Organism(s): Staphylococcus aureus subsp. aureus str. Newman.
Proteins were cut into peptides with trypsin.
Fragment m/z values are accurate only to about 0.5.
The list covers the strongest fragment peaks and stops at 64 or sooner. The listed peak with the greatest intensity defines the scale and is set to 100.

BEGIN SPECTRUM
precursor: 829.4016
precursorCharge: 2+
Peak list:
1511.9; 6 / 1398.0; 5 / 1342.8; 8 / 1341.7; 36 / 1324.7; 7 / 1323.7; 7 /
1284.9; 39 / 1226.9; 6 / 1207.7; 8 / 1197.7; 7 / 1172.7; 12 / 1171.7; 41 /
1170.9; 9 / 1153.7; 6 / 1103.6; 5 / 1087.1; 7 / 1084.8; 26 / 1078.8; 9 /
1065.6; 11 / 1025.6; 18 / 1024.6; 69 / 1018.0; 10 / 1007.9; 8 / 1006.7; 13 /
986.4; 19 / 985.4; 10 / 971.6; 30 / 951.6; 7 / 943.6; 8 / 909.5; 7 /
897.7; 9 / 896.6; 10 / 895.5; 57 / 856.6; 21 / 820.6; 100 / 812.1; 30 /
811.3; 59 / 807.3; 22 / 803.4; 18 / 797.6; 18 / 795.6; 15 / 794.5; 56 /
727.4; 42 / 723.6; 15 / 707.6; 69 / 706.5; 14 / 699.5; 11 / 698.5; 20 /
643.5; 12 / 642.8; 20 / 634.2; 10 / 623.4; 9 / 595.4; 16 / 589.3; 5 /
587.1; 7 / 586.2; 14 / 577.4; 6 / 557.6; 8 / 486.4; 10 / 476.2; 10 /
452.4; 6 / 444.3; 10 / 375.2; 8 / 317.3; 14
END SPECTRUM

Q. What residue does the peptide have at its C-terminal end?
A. K (lysine).

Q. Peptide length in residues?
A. The peptide is 14 residues long.

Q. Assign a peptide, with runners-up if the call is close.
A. EDELFETAKYDGIK (0.99)

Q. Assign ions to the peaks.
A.
317.3	y3
595.4	y5
634.2	b5 or y11-H2O 2+
698.5	y12-H2O 2+
706.5	y6-NH3
707.6	y12 2+
723.6	y6
794.5	y7
795.6	y7 isotope
820.6	precursor-H2O 2+
895.5	y8
896.6	y8 isotope
1006.7	y9-H2O
1007.9	y9-H2O isotope
1024.6	y9
1025.6	y9 isotope
1153.7	y10-H2O
1171.7	y10
1172.7	y10 isotope
1284.9	y11
1323.7	b11-H2O
1324.7	b11-NH3
1341.7	b11
1342.8	b11 isotope

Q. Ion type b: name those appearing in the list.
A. b11.

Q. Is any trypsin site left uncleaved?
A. The peptide has 1, after K9.

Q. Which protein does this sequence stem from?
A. Enolase (eno, A6QF85), residues 414 to 427.

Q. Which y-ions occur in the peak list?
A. y3, y5, y6, y7, y8, y9, y10, y11 and y12.